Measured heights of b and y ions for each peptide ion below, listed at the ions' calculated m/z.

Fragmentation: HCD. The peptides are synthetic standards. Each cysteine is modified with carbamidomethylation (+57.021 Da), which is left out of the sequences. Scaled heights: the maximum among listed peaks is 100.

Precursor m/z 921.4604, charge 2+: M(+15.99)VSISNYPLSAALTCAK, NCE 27
147.11 1 y(1)+
218.15 2 y(2)+
247.11 35 b(2)+
334.14 17 b(3)+
378.18 7 y(3)+
447.23 4 b(4)+
479.23 12 y(4)+
534.26 4 b(5)+
592.31 8 y(5)+
597.81 1 y(11)++
648.30 4 b(6)+
663.35 10 y(6)+
734.39 7 y(7)+
811.37 16 b(7)+
821.42 11 y(8)+
934.50 3 y(9)+
1031.56 100 y(10)+
1194.62 23 y(11)+
1308.66 18 y(12)+
1395.69 47 y(13)+
1508.78 11 y(14)+
1595.81 17 y(15)+

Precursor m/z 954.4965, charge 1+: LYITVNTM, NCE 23
251.11 6 y(2)+
277.15 28 b(2)+
365.15 24 y(3)+
390.24 28 b(3)+
464.22 19 y(4)+
491.29 65 b(4)+
565.27 56 y(5)+
590.35 100 b(5)+
678.35 30 y(6)+
704.40 52 b(6)+
805.45 81 b(7)+

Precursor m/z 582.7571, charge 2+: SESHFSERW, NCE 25
205.10 4 y(1)+
217.08 13 b(2)+
304.11 4 b(3)+
361.20 7 y(2)+
431.20 41 y(6)++
441.17 21 b(4)+
474.72 100 y(7)++
480.71 23 b(8)++
539.24 8 y(8)++
577.27 39 y(4)+
588.24 18 b(5)+
675.27 4 b(6)+
724.34 49 y(5)+
804.32 3 b(7)+
861.40 9 y(6)+
948.43 16 y(7)+
960.42 2 b(8)+

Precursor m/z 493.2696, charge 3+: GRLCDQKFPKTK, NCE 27
147.11 12 y(1)+
248.16 14 y(2)+
301.64 2 b(5)++
310.69 6 y(5)++
327.21 3 b(3)+
374.74 7 y(6)++
376.26 3 y(3)+
429.72 2 b(7)++
438.77 31 y(7)++
473.31 42 y(4)+
503.25 27 b(8)++
551.78 4 b(9)++
602.27 100 b(5)+
615.82 18 b(10)++
620.38 35 y(5)+
666.35 13 b(11)++
730.33 26 b(6)+
748.47 6 y(6)+
858.43 13 b(7)+
1005.49 11 b(8)+

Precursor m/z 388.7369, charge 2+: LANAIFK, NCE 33
147.11 60 y(1)+
185.13 40 b(2)+
294.18 100 y(2)+
299.17 45 b(3)+
370.21 21 b(4)+
407.27 25 y(3)+
478.30 17 y(4)+
592.35 38 y(5)+
663.38 72 y(6)+

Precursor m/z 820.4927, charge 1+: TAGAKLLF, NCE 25
173.09 1 b(2)+
230.11 4 b(3)+
301.15 20 b(4)+
429.25 26 b(5)+
520.35 11 y(4)+
542.33 84 b(6)+
591.39 2 y(5)+
648.41 7 y(6)+
655.41 100 b(7)+

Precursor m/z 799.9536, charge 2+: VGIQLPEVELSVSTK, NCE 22
270.18 3 b(3)+
335.19 5 y(3)+
398.24 19 b(4)+
511.32 54 b(5)+
521.29 3 y(5)+
544.80 2 y(10)++
634.38 2 y(6)+
665.37 10 y(12)++
721.91 5 y(13)++
763.42 3 y(7)+
836.49 2 b(8)+
991.53 2 y(9)+
1088.58 100 y(10)+
1201.67 15 y(11)+
1329.73 5 y(12)+

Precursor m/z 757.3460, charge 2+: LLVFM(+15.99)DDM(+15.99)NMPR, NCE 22
175.12 3 y(1)+
227.18 69 b(2)+
272.17 64 y(2)+
326.24 39 b(3)+
403.21 8 y(3)+
473.31 9 b(4)+
517.26 5 y(4)+
521.19 8 y(8)++
594.73 75 y(9)++
620.35 10 b(5)+
644.26 100 y(10)++
664.29 7 y(5)+
700.80 14 y(11)++
735.37 7 b(6)+
779.32 10 y(6)+
850.40 3 b(7)+
894.34 32 y(7)+
997.44 2 b(8)+
1041.38 37 y(8)+
1111.48 4 b(9)+
1188.45 65 y(9)+
1242.52 20 b(10)+
1287.52 22 y(10)+

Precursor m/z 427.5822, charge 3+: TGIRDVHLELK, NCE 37
147.11 52 y(1)+
159.08 5 b(2)+
260.20 48 y(2)+
272.15 3 b(5)++
320.19 27 y(5)++
369.73 3 y(6)++
389.24 9 y(3)+
390.21 67 b(7)++
428.26 15 b(4)+
446.75 16 b(8)++
502.32 24 y(4)+
511.27 12 b(9)++
543.29 100 b(5)+
590.35 3 y(10)++
639.38 8 y(5)+
642.36 49 b(6)+
779.42 43 b(7)+
892.50 4 b(8)+
1021.54 2 b(9)+

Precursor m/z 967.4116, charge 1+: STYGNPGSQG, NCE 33
204.10 5 y(2)+
291.13 6 y(3)+
348.15 3 y(4)+
409.17 2 b(4)+
445.20 100 y(5)+
523.21 5 b(5)+
559.25 3 y(6)+
677.29 2 b(7)+
764.32 3 b(8)+

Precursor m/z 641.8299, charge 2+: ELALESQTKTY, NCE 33
182.08 41 y(1)+
243.13 100 b(2)+
283.13 36 y(2)+
314.17 69 b(3)+
411.22 38 y(3)+
485.25 2 y(8)++
512.27 30 y(4)+
640.33 9 y(5)+
643.33 2 b(6)+
727.36 53 y(6)+
856.40 46 y(7)+
872.44 2 b(8)+
969.49 27 y(8)+
1040.53 41 y(9)+
1101.58 3 b(10)+

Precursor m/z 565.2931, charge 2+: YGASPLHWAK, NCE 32
147.11 16 y(1)+
218.15 14 y(2)+
221.09 100 b(2)+
292.13 36 b(3)+
327.69 1 y(5)++
376.22 35 y(6)++
379.16 11 b(4)+
404.23 28 y(3)+
419.73 25 y(7)++
455.25 6 y(8)++
483.76 21 y(9)++
541.29 33 y(4)+
589.30 2 b(6)+
654.37 10 y(5)+
726.36 6 b(7)+
751.42 85 y(6)+
838.46 37 y(7)+
909.49 21 y(8)+
912.44 4 b(8)+
966.52 49 y(9)+
983.47 5 b(9)+

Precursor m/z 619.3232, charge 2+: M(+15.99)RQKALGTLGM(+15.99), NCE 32
166.05 100 y(1)+
223.07 97 y(2)+
304.14 6 b(2)+
336.16 33 y(3)+
372.71 7 b(6)++
437.21 11 y(4)+
451.75 15 b(8)++
494.23 11 y(5)+
508.29 13 b(9)++
536.80 15 b(10)++
560.30 12 b(4)+
607.31 11 y(6)+
631.33 26 b(5)+
744.42 31 b(6)+
801.44 25 b(7)+
902.49 25 b(8)+
1015.57 16 b(9)+
1072.59 9 b(10)+

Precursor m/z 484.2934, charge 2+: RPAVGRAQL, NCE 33
132.10 14 y(1)+
260.16 6 y(2)+
319.20 16 b(6)++
354.72 9 b(7)++
406.24 17 y(8)++
418.75 33 b(8)++
481.29 7 b(5)+
544.32 11 y(5)+
643.39 12 y(6)+
714.43 20 y(7)+
811.48 100 y(8)+